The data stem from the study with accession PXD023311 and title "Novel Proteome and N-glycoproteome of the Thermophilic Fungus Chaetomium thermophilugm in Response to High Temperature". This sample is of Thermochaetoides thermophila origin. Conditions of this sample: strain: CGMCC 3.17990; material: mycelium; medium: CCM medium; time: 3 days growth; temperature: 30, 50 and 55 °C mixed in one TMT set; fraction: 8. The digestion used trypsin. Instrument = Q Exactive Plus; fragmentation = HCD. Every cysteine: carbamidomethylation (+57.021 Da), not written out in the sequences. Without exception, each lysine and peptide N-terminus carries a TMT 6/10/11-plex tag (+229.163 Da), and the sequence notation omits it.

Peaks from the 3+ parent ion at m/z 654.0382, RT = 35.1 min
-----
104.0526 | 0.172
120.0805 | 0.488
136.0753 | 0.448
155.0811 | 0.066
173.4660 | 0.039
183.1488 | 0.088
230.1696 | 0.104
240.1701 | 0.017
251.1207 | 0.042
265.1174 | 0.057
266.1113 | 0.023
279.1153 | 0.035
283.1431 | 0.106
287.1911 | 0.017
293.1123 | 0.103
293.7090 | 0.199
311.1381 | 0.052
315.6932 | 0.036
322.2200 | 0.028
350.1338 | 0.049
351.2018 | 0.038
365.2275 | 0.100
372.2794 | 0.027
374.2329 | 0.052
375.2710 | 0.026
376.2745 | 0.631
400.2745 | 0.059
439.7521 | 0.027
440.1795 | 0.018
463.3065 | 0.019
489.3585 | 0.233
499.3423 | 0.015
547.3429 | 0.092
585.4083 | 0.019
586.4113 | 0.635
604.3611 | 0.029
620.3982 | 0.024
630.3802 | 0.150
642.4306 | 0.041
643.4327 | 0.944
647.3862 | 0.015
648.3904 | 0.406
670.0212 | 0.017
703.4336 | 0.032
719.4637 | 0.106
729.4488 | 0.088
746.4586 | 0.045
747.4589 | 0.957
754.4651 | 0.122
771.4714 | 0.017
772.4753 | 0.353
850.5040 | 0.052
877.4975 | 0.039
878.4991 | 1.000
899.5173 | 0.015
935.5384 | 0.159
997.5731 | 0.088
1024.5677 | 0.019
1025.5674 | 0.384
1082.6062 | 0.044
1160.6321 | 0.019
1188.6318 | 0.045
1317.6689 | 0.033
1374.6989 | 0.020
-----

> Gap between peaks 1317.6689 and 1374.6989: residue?
That is a gap of 57.0300, so it matches glycine (G) (residue mass 57.0215).

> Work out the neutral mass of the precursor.
It comes to 1959.093 Da, via (m/z − 1.00728) × 3.

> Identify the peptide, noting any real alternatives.
GIFTVMFYEGPIK
Assignment confidence: 99%

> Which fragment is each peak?
878.4991 (b6+), 747.4589 (b5+), 643.4327 (y4+), 586.4113 (y3+), 376.2745 (y1+), 120.0805 (F immonium), 136.0753 (Y immonium), 648.3904 (b4+), 1025.5674 (b7+), 772.4753 (y5+), 489.3585 (y2+), 293.7090 (y3++), 104.0526 (M immonium), 935.5384 (y6+), 630.3802 (b4-H2O+), 754.4651 (y5-H2O+), 719.4637 (a5+), 283.1431 (int(FY-CO)), 230.1696 (intact tag), 293.1123 (int(YE)), 547.3429 (b3+), 729.4488 (b5-H2O+), 997.5731 (a7+), 155.0811 (int(GP)), 400.2745 (b2+), 265.1174 (int(YE-CO)), 311.1381 (int(FY)), 850.5040 (a6+), 350.1338 (int(YEG)), 1188.6318 (b8+), 1082.6062 (y7+), 251.1207 (int(MF-CO)), 279.1153 (int(MF)), 1317.6689 (b9+), 322.2200 (y4++), 372.2794 (a2+), 620.3982 (a4+), 1374.6989 (b10+), 1160.6321 (a8+), 440.1795 (int(FYE)), 287.1911 (b1+)